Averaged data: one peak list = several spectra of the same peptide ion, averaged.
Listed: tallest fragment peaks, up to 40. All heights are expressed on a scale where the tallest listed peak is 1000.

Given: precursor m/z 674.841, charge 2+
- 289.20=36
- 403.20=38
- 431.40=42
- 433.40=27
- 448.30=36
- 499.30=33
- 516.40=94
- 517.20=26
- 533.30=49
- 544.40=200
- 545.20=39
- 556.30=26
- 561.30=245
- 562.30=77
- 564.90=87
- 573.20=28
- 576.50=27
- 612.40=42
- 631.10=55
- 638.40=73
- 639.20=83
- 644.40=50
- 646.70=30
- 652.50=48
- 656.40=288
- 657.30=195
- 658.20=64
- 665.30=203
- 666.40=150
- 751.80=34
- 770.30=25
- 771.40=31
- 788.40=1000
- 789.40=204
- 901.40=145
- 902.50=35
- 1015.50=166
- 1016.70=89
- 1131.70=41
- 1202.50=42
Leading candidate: GYLNLPEQTDAK (99%)
Modifications: none; Bonds covered: 6 of 11; Protein match: Hydroxamate-type ferrichrome siderophore peptide synthetase (sib1, Q9P7T1); Stretches of unproven order: G1-Y2, P6-D10
Ions assigned: b4+ at 448.30; a5+ at 533.30; b5-NH3+ or y5-H2O+ at 544.40; b5+ at 561.30; y10++ at 564.90; y7-NH3+ at 771.40; y7+ at 788.40; y7+ 13C at 789.40; y8+ at 901.40; y8+ 13C at 902.50; y9+ at 1015.50; b10+ at 1131.70; b11+ at 1202.50

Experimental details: Material from Schizosaccharomyces pombe was analysed. Acquired with CID fragmentation. Fragment masses are of low resolution, good to about 0.5 m/z.